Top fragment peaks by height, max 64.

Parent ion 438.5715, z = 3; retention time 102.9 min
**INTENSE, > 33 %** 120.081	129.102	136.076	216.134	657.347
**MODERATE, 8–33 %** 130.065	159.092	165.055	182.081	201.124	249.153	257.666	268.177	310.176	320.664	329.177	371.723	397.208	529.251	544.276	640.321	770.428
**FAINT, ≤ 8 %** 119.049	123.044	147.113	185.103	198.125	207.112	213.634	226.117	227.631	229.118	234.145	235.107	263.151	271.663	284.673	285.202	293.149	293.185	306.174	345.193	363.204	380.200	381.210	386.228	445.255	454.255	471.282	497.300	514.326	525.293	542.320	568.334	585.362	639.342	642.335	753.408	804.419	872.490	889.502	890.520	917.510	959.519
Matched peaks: 182.081 -> y1 +Y; 310.176 -> y2 +K; 397.208 -> y3 +S; 544.276 -> y4 +F; 285.202 -> b2 +KR; 471.282 -> b3 +W; 542.320 -> b4 +A; 271.663 -> b4 2+; 657.347 -> b5 +D; 329.177 -> b5 2+; 770.428 -> b6 +I; 293.149 -> y2-NH3; 268.177 -> b2-NH3; 454.255 -> b3-NH3; 227.631 -> b3-NH3 2+; 525.293 -> b4-NH3; 263.151 -> b4-NH3 2+; 639.342 -> b5-H2O; 640.321 -> b5-NH3; 320.664 -> b5-NH3 2+; 753.408 -> b6-NH3; 514.326 -> a4; 198.125 -> int(SK-H2O); 201.124 -> int(DI-CO); 207.112 -> int(FS-CO); 216.134 -> int(SK); 229.118 -> int(DI); 235.107 -> int(FS); 345.193 -> int(FSK-H2O); 363.204 -> int(FSK); 529.251 -> int(RWAD); 120.081 -> F immonium; 136.076 -> Y immonium; 159.092 -> W immonium
Top hit: KRWADIFSKY (0.99)
Mods: none
Molecular formula: C63H92N16O15
Precursor mass error: -0.1 ppm
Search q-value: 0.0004
Source protein: Phospholipase B-like 1 (PLBD1, Q6P4A8)
Observed mass: 1312.693 Da
Stretches of unproven order: K1-R2

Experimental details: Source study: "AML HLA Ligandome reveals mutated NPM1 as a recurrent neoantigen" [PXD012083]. Organism: Homo sapiens. The sample: material: peripheral blood mononuclear cells; clinical group: acute myeloid leukemia; extract: HLA-bound peptides (immunoprecipitation). Sample preparation did not include digestion with a protease. How were the ions fragmented? By HCD.